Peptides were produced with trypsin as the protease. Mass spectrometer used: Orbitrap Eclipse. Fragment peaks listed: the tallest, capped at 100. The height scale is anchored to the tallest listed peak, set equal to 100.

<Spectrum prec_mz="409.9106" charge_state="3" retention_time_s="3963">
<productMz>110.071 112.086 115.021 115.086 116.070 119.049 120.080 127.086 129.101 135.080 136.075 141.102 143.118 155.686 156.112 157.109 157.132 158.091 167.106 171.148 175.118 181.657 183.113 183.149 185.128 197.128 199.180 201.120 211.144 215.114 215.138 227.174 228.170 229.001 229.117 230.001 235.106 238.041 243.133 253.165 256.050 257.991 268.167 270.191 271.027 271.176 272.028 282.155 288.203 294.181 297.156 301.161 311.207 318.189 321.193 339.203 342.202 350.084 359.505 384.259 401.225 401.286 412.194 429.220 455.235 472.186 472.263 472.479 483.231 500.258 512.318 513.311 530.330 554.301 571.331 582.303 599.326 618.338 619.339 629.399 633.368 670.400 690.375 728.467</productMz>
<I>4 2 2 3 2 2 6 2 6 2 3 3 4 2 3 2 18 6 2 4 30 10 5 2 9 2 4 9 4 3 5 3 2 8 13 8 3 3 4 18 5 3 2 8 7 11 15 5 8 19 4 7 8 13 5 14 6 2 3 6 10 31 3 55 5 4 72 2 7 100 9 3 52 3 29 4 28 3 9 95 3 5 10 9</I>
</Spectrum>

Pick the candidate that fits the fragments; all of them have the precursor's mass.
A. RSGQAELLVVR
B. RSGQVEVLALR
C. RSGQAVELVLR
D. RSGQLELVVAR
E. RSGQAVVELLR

E = RSGQAVVELLR. Totals of matched b and y ions: 6 for A, 5 for B, 9 for C, 4 for D and 11 for E.

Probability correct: 0.99
Peak annotations: 175.118 = y1, 288.203 = y2, 401.286 = y3, 530.330 = y4, 629.399 = y5, 728.467 = y6, 301.161 = b3, 429.220 = b4, 215.114 = b4++, 500.258 = b5, 599.326 = b6, 157.109 = y1-H2O, 158.091 = y1-NH3, 270.191 = y2-H2O, 271.176 = y2-NH3, 384.259 = y3-NH3, 512.318 = y4-H2O, 412.194 = b4-NH3, 483.231 = b5-NH3, 582.303 = b6-NH3, 401.225 = a4, 472.263 = a5, 571.331 = a6, 199.180 = int(LL-CO), 215.138 = int(EL-CO), 227.174 = int(LL), 229.117 = int(VE), 243.133 = int(EL), 342.202 = int(VEL), 112.086 = imm(R-NH3)